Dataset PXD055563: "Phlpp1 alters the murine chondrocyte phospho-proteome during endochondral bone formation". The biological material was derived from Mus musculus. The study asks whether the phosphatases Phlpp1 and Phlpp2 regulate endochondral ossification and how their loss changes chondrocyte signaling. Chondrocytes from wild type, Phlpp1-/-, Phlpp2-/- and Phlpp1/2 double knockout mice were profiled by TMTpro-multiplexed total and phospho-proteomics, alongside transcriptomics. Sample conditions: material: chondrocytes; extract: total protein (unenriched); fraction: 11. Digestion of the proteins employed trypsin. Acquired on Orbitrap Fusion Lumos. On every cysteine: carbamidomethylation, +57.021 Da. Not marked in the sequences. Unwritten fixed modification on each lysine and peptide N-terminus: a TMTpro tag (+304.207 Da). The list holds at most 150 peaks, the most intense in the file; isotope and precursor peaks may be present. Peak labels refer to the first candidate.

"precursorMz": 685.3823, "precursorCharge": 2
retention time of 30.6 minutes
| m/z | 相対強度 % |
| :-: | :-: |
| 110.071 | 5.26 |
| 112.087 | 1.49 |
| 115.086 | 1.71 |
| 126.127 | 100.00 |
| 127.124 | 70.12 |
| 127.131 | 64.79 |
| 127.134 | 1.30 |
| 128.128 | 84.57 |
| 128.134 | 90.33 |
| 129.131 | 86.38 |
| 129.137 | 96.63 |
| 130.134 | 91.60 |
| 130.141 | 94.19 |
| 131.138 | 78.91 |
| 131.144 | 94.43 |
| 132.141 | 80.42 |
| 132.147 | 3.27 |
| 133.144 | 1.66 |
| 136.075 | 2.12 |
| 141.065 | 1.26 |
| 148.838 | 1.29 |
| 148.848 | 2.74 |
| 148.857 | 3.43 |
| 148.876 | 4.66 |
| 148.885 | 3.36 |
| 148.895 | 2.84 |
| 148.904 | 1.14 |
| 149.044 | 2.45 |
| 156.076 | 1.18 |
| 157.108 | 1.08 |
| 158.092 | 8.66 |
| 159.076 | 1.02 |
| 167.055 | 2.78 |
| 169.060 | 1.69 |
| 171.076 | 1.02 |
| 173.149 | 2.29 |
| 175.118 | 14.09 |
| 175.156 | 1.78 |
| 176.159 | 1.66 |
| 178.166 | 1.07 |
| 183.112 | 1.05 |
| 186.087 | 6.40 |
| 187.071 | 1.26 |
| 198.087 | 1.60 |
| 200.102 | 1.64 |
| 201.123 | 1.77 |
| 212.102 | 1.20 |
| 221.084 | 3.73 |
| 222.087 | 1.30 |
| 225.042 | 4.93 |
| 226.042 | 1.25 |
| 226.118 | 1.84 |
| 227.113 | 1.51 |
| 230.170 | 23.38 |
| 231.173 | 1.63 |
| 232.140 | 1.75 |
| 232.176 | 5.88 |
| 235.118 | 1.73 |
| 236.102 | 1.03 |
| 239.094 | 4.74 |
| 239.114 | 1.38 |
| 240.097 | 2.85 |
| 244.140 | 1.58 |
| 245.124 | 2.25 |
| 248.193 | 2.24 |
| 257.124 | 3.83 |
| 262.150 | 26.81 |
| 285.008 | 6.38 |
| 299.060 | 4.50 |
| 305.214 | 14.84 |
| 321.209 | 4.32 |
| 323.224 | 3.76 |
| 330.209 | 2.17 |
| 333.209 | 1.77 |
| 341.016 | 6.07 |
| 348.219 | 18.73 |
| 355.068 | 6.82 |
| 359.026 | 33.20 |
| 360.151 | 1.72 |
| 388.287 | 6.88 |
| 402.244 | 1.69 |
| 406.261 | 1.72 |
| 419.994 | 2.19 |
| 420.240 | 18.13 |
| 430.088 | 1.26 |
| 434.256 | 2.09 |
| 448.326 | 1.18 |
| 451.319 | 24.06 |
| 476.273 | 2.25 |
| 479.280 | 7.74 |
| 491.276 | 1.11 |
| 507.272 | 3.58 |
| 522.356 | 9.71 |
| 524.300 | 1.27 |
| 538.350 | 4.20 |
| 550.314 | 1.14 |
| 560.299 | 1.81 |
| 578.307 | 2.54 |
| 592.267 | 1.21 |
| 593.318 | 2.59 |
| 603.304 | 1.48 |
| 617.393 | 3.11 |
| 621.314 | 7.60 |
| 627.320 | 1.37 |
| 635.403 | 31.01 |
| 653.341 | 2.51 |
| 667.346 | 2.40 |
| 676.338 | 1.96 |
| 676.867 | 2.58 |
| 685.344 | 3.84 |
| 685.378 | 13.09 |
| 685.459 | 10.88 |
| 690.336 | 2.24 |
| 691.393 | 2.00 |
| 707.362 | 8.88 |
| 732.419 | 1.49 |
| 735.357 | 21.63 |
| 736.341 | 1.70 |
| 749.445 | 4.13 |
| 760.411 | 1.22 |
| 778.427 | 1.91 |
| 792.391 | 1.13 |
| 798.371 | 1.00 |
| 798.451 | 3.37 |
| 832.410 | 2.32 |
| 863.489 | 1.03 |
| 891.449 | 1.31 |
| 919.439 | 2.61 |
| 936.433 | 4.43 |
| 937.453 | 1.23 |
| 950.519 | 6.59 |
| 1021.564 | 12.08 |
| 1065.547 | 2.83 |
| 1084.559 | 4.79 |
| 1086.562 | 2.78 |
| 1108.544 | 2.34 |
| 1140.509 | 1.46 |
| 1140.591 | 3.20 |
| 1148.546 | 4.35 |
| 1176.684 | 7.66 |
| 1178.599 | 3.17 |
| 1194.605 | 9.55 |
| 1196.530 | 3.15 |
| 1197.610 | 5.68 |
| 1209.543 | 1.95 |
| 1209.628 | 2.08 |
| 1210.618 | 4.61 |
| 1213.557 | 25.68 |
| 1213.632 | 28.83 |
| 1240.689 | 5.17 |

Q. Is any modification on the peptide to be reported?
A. Modifications to report: none.

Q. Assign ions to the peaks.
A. 451.32 [y1]; 538.35 [y2]; 635.40 [y3]; 749.45 [y4]; 863.49 [y5]; 950.52 [y6]; 420.24 [b1]; 507.27 [b2]; 621.31 [b3]; 735.36 [b4]; 832.41 [b5]; 919.44 [b6]; 617.39 [y3-H2O]; 732.42 [y4-NH3]; 603.30 [b3-H2O]; 479.28 [a2]; 593.32 [a3]; 707.36 [a4]; 891.45 [a6]; 676.87 [prec-NH3++]; 685.38 [prec++]; 305.21 [cleaved tag]; 126.13 [reporter]; 127.12 [reporter]; 127.13 [reporter]; 127.13 [reporter]; 128.13 [reporter]; 128.13 [reporter]; 129.13 [reporter]; 129.14 [reporter]; 130.13 [reporter]; 130.14 [reporter]; 131.14 [reporter]; 131.14 [reporter]; 132.14 [reporter]; 132.15 [reporter]; 133.14 [reporter]

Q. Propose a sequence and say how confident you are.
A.
1) DSNNPSK 0.99

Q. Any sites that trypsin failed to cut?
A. Zero.